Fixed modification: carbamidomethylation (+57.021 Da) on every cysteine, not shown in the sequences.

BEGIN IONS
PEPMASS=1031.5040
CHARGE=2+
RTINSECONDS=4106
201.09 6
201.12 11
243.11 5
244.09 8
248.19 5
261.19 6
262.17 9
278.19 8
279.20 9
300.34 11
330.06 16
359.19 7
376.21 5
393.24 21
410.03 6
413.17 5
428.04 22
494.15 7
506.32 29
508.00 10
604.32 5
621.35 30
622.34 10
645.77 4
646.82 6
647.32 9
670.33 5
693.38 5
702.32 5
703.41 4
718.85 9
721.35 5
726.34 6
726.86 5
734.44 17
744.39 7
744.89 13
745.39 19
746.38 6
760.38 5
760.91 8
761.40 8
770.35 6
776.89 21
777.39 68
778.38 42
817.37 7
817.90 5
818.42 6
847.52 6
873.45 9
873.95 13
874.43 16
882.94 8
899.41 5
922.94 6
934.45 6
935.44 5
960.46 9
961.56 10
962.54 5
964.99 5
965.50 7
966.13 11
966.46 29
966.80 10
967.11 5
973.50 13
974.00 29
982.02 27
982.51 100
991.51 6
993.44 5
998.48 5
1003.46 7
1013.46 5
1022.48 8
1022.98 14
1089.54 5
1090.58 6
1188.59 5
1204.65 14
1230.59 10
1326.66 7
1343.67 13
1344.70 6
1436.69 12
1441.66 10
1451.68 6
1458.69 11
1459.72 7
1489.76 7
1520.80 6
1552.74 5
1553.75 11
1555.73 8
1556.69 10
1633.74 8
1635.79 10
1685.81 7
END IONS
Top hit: SLQDDS[Phospho]K[Label:2H(4)]NENLLDLNQK[Label:2H(4)] [confident]
PTMs: phosphorylation on S6, a SILAC label on K7 and a SILAC label on K17
Calculated monoisotopic mass: 2060.9867 Da
Cleavages seen: 9 of 16
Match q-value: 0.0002
From protein: Bridge-like lipid transfer protein family member 2 (BLTP2, Q14667)
Protein's organism: Homo sapiens
Measured neutral mass: 2060.993 Da
Labelled peaks: 279.20 = y2; 393.24 = y3; 506.32 = y4; 621.35 = y5; 734.44 = y6; 847.52 = y7; 961.56 = y8; 1204.65 = y10; 201.12 = b2; 1441.66 = b12; 1556.69 = b13; 261.19 = y2-H2O; 262.17 = y2-NH3; 376.21 = y3-NH3; 604.32 = y5-NH3; 760.91 = y13-H3PO4++; 818.42 = y14-H3PO4++; 922.94 = y15-NH3++; 760.38 = b7-H3PO4; 1230.59 = b11-H3PO4; 1343.67 = b12-H3PO4; 982.51 = parent-H3PO4++; 1022.98 = parent-NH3++; 761.40 = y13-H3PO4++ 13C

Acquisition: The sample under study is from Homo sapiens. Recorded for this sample: strain: Jurkat (CD22BBz CAR clone) co-incubated with NALM6; material: cells; time: 15 min co-incubation; extract: phosphopeptides (TiO2 and Fe-NTA enrichment); fraction: high pH fraction 11. Digest: trypsin. Instrument: Q Exactive HF-X (fragmentation by HCD).